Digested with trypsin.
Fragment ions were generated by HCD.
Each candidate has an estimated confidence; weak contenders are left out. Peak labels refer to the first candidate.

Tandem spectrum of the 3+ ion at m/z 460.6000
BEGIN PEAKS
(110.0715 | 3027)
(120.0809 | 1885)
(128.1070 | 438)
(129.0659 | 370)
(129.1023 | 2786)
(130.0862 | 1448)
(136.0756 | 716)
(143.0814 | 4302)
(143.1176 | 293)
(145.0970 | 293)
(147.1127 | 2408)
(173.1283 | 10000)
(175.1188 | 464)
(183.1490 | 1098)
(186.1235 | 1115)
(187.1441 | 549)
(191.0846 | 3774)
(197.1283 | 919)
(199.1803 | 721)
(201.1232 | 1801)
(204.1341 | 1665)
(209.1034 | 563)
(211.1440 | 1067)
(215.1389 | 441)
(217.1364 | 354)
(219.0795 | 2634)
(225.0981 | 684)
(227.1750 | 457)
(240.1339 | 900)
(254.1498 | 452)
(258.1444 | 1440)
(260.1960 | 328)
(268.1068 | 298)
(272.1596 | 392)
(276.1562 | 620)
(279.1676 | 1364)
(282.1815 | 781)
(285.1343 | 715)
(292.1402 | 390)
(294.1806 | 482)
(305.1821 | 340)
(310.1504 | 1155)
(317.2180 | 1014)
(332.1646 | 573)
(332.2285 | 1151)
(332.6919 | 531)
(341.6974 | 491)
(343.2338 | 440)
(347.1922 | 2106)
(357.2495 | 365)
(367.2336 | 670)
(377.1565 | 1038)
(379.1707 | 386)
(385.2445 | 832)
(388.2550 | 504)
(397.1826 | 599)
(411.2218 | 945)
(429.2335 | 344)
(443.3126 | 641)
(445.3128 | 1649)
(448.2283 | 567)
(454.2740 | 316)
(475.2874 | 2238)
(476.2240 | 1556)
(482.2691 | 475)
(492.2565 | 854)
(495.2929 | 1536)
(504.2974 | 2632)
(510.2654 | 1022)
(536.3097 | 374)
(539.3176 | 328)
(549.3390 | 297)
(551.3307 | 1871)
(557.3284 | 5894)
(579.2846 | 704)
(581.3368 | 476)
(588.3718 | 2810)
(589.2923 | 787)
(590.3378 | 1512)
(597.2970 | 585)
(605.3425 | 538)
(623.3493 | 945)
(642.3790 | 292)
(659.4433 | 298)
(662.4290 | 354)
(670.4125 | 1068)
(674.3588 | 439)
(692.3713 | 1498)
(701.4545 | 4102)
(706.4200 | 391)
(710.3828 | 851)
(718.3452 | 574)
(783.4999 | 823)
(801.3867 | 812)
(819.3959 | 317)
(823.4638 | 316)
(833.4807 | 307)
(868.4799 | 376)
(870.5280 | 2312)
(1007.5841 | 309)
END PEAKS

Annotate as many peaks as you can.
110.0715,immonium H
129.1023,y1-H2O+
130.0862,y1-NH3+
147.1127,y1+
173.1283,a2+
183.1490,LP-CO internal
187.1441,LT-CO internal
197.1283,LT-H2O internal
199.1803,LL-CO internal
201.1232,b2+
209.1034,AH internal
211.1440,LP internal
215.1389,LT internal
225.0981,HS internal
227.1750,LL internal
258.1444,y2-H2O+
276.1562,y2+
279.1676,y5++
282.1815,PLA internal
292.1402,TAH-H2O internal
310.1504,TAH internal
347.1922,y3+
397.1826,TAHS internal
411.2218,PLAE internal
482.2691,a5+
492.2565,b5-H2O+
495.2929,y9-H2O++
504.2974,y9++
510.2654,b5+
539.3176,y5-H2O+
557.3284,y5+
579.2846,b6-H2O+
581.3368,y11-H2O++
590.3378,y11++
597.2970,b6+
670.4125,y6+
692.3713,b7-H2O+
710.3828,b7+
783.4999,y7+
823.4638,b8+
870.5280,y8+
1007.5841,y9+

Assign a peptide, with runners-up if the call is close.
SLTAHSLLPLAEK
Probability: 0.99